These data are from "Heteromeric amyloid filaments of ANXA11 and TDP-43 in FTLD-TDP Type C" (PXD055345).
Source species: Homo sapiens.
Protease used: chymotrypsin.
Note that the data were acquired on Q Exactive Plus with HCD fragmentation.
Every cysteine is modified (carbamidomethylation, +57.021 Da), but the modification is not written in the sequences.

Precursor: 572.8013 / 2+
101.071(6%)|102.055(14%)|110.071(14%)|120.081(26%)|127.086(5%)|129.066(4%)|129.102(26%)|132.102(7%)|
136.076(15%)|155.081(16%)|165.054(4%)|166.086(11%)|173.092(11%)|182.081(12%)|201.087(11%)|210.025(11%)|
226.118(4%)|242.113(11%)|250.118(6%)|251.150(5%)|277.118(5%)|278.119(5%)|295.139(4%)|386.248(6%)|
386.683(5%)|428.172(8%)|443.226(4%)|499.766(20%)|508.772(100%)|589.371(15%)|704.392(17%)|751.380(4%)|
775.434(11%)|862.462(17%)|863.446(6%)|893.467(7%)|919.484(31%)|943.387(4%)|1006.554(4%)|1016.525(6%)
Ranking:
#1 GAPGSADSTRLL	0.99
Mods: none; Formula: C47H81N15O18; Theoretical neutral mass: 1143.5884 Da; Mass error: -0.3 ppm; Intensity explained: 53%; Bond coverage: 7 of 11; Source protein: Antigen peptide transporter 1 (TAP1, Q03518); Neutral mass: 1143.588 Da; Stretches of unproven order: G1-A2, S8-L11
Fragment matches: 132.102 y1, 589.371 y5, 704.392 y6, 775.434 y7, 862.462 y8, 919.484 y9, 508.772 y10^2+, 129.066 b2, 226.118 b3, 499.766 y10-H2O^2+, 101.071 a2, 127.086 int PG-CO, 155.081 int PG, 242.113 int PGS